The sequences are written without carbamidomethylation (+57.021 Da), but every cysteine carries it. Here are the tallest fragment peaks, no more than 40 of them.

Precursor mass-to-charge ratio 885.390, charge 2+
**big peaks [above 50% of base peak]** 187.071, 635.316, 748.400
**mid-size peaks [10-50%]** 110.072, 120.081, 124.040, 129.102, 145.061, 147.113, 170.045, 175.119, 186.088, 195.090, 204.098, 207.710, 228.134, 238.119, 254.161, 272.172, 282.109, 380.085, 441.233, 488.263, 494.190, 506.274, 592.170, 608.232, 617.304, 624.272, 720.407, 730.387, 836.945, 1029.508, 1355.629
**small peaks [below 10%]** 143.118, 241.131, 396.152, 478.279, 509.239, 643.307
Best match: HGPTLELPDS(+79.97)PDGGINA - very likely
Elemental formula: C72H113N20O30P
Monoisotopic mass: 1768.7669 Da
Measured neutral mass: 1768.765 Da
Termini: one end was not made by the enzyme
Order taken from the database: H1-G2, P3-L5, P8-S10, P11-I15, N16-A17
Marked peaks:
m/z 110.072: H immonium
m/z 186.088: y2-18
m/z 187.071: y2-17
m/z 195.090: b2
m/z 204.098: y2
m/z 228.134: internal-IN
m/z 380.085: internal-PDS(+79.97)
m/z 441.233: internal-PTLE
m/z 478.279: a5
m/z 488.263: b5-18
m/z 506.274: b5
m/z 592.170: internal-PDS(+79.97)PD
m/z 617.304: b6-18
m/z 635.316: b6
m/z 643.307: y7
m/z 720.407: a7
m/z 730.387: b7-18
m/z 748.400: b7
m/z 1029.508: b10-98
m/z 1355.629: b14-98

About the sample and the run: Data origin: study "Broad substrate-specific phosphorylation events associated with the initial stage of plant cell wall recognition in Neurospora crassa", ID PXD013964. Organism(s): Neurospora crassa. Enzyme used for proteolysis: trypsin. Instrument used: Q Exactive.